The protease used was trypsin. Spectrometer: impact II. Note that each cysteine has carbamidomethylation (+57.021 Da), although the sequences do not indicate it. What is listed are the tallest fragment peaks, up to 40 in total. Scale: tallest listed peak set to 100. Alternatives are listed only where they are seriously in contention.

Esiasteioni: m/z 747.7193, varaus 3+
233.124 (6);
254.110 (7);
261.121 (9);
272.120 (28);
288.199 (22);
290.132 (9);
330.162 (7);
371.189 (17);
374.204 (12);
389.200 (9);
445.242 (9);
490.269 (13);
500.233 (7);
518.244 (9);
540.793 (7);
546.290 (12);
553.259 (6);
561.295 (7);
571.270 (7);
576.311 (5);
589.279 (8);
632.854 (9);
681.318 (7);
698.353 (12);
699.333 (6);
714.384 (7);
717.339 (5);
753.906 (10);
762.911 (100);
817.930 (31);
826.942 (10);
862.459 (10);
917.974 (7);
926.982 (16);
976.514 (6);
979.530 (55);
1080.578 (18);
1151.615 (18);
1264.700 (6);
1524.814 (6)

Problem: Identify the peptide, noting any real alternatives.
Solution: STTVEAQPYLATPAIHSADLR [high]

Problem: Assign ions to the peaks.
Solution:
| m/z | ion |
|---|---|
| 288.199 | y2 |
| 561.295 | y5 |
| 698.353 | y6 |
| 979.530 | y9 |
| 490.269 | y9(2+) |
| 1080.578 | y10 |
| 540.793 | y10(2+) |
| 1151.615 | y11 |
| 576.311 | y11(2+) |
| 1264.700 | y12 |
| 632.854 | y12(2+) |
| 714.384 | y13(2+) |
| 1524.814 | y14 |
| 762.911 | y14(2+) |
| 826.942 | y15(2+) |
| 862.459 | y16(2+) |
| 926.982 | y17(2+) |
| 976.514 | y18(2+) |
| 290.132 | b3 |
| 389.200 | b4 |
| 518.244 | b5 |
| 589.279 | b6 |
| 717.339 | b7 |
| 753.906 | y14-H2O(2+) |
| 817.930 | y15-H2O(2+) |
| 917.974 | y17-H2O(2+) |
| 272.120 | b3-H2O |
| 371.189 | b4-H2O |
| 500.233 | b5-H2O |
| 571.270 | b6-H2O |
| 699.333 | b7-H2O |
| 261.121 | internal PY |
| 374.204 | internal PYL |
| 445.242 | internal PYLA |
| 546.290 | internal PYLAT |

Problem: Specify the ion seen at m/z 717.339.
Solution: Assignment for m/z 717.339: b7, i.e. the first 7 residues (STTVEAQ), charge 1+.

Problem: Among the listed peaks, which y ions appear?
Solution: y2, y5, y6, y9, y10, y11, y12, y13, y14, y15, y16, y17 and y18.

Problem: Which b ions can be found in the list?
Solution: b3, b4, b5, b6 and b7.